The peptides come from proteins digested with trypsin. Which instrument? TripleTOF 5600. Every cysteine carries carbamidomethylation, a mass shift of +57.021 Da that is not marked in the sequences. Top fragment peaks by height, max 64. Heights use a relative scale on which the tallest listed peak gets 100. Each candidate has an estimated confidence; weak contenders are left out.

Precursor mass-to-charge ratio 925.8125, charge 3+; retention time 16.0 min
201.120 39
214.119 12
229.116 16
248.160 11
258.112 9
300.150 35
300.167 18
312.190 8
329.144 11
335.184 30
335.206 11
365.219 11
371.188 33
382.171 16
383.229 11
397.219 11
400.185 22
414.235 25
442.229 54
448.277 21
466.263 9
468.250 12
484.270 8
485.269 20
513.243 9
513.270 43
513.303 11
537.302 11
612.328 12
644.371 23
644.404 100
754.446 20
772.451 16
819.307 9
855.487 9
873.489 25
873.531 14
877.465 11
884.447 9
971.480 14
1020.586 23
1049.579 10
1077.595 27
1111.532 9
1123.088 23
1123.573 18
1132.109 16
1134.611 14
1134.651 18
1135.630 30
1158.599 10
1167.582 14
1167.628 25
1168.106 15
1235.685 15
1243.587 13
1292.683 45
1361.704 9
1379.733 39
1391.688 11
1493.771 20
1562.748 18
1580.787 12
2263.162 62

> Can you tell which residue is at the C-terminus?
Lysine, written K.

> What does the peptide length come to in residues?
30 residues.

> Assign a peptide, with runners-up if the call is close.
#1 DIAAAAPLTATAGASNSGTGGFTQPVLSTK, 99%

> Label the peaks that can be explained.
* 644.404 = y6
* 2263.162 = y24
* 442.229 = b5
* 1292.683 = y13
* 513.270 = b6
* 1379.733 = y14
* 201.120 = a2
* 300.150 = b3
* 371.188 = b4
* 1077.595 = y10
* 414.235 = a5
* 873.489 = y8
* 1020.586 = y9
* 1123.088 = y24-18^2
* 448.277 = y4
* 1493.771 = y15
* 485.269 = a6
* 754.446 = y7-18
* 1123.573 = y24-17^2
* 229.116 = b2
* 772.451 = y7
* 1235.685 = y12
* 1134.611 = y11
* 1167.582 = y25^2
* 1580.787 = y16
* 214.119 = internal AAA
* 877.465 = b10-18
* 383.229 = internal APLT
* 248.160 = y2
* 1049.579 = b12-18
* 1158.599 = y25-18^2
* 1361.704 = y14-18
* 855.487 = y8-18
* 312.190 = internal PLT

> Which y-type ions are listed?
y2, y4, y6, y7, y8, y9, y10, y11, y12, y13, y14, y15, y16, y24 and y25.

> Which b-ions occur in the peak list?
b2, b3, b4, b5 and b6.